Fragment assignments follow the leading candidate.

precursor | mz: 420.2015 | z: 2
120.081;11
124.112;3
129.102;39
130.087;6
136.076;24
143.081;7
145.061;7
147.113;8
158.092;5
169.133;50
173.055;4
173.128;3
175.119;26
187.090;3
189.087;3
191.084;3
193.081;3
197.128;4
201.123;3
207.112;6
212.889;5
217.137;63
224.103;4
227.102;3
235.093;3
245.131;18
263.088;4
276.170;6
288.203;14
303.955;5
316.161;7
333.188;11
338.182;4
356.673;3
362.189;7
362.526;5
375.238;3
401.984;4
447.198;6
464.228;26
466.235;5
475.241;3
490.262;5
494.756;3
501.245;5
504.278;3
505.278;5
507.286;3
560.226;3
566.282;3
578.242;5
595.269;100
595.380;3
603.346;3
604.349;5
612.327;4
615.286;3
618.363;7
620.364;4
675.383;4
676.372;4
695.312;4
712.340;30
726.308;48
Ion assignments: 595.269 = y5; 217.137 = a2; 726.308 = y6; 464.228 = y4; 175.119 = y1; 245.131 = b2; 333.188 = y3; 316.161 = y3-NH3; 447.198 = y4-NH3; 158.092 = y1-NH3; 578.242 = y5-NH3; 224.103 = y4-NH3++; 263.088 = int MM; 235.093 = int MM-CO
Best candidate: IMMMGTR
Confidence: almost certain, 99%
Chemical formula: C33H62N10O9S3
Mass error: +2.5 ppm
Intensity explained: 48%
Bonds covered: 5 of 6
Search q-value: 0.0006
From protein: Ubiquitin-like domain-containing CTD phosphatase 1 (UBLCP1, Q8WVY7)
Location: 72-78
Protein's organism: Homo sapiens
Observed mass: 838.388 Da

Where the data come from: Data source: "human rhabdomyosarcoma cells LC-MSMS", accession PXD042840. Material from Homo sapiens was analysed. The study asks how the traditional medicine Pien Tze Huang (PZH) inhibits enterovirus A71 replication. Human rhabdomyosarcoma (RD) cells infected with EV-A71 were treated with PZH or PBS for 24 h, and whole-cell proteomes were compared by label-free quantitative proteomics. The sample: run type: blank. The protease here was trypsin. Run on Q Exactive HF, fragmented with HCD.